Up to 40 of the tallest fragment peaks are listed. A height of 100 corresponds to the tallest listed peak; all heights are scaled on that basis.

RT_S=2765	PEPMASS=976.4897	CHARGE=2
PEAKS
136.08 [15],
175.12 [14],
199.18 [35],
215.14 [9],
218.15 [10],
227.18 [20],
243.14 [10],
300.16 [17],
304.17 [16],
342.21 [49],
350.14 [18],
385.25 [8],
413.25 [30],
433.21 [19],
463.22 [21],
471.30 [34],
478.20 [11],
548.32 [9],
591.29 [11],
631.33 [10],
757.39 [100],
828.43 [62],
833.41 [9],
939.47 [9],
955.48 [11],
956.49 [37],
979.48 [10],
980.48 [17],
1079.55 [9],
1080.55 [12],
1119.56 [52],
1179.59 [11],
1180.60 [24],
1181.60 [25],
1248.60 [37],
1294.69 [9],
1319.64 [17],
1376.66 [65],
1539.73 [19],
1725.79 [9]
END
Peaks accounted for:
136.08 → imm(Y)
175.12 → y1
199.18 → a2
227.18 → b2
300.16 → internal-IDA
304.17 → y2
342.21 → b3
350.14 → internal-DAY
385.25 → a4
413.25 → b4
433.21 → y3
463.22 → internal-IDAY
757.39 → y6
828.43 → y7
833.41 → b8
939.47 → y8-NH3
956.49 → y8
1119.56 → y9
1248.60 → y10
1319.64 → y11
1376.66 → y12
1539.73 → y13
1725.79 → y15
Peptide call: IIDAYGAEYQAPNIEER - 99%
Modified residues: none; Molecular formula: C86H130N22O30; Mass error: +16.7 ppm; Intensity explained: 74%; Bonds covered: 13 of 16; Observed mass: 1950.965 Da; Order taken from the database: P12-I14
Probable co-eluting peptide: ELASEQITVNAYC[Carbamidomethyl]PGVAK, charge 2, m/z 975.50; its peaks: y2 218.15, b2 243.14, y5 471.30, y6 631.33, y9 979.48, y11 1179.59

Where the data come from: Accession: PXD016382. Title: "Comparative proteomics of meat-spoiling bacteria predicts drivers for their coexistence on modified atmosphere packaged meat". Sample conditions: material: bacterial cells; medium: meat simulation medium; time: exponential growth phase. The protein sample was treated with trypsin for digestion. Acquisition: HCD on Q Exactive HF-X.